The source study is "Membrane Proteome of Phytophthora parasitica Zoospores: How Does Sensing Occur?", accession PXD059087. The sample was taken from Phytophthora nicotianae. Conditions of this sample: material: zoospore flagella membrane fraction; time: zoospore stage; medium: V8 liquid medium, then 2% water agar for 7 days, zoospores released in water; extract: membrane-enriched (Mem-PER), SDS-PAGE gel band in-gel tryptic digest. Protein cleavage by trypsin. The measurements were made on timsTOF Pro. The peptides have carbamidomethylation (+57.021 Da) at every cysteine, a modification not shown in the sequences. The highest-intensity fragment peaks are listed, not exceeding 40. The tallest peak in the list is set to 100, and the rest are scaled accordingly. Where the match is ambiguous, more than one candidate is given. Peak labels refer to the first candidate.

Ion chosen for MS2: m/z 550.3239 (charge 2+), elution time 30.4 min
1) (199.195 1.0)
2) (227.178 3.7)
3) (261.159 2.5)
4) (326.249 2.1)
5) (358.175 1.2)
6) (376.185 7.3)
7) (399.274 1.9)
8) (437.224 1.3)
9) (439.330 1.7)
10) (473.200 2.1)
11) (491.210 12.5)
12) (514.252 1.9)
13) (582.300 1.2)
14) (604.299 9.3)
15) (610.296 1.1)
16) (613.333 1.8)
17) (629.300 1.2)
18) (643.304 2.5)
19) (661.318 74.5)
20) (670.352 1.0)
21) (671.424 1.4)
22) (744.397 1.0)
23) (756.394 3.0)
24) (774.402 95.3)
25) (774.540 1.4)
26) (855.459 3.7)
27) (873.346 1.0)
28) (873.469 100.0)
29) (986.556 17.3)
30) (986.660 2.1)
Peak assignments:
y3: 261.159
y4: 376.185
y5: 491.210
y6: 604.299
y7: 661.318
y8: 774.402
y9: 873.469
y10: 986.556
b2: 227.178
b3: 326.249
b4: 439.330
y4-H2O: 358.175
y5-H2O: 473.200
y7-H2O: 643.304
y8-H2O: 756.394
y9-H2O: 855.459
Rank 1: ILVLGLDN[+0.9840]GGK
Confidence: high
Molecular formula: C49H86N12O16; Theoretical neutral mass: 1098.6285 Da; Cleavages seen: 8 of 10; Protein match: ADP-ribosylation factor-like protein 3 (AM587_10001320, W2M668); Residues: 19-29; Taxon: Phytophthora nicotianae; Order not fixed by the main ion series: G9-K11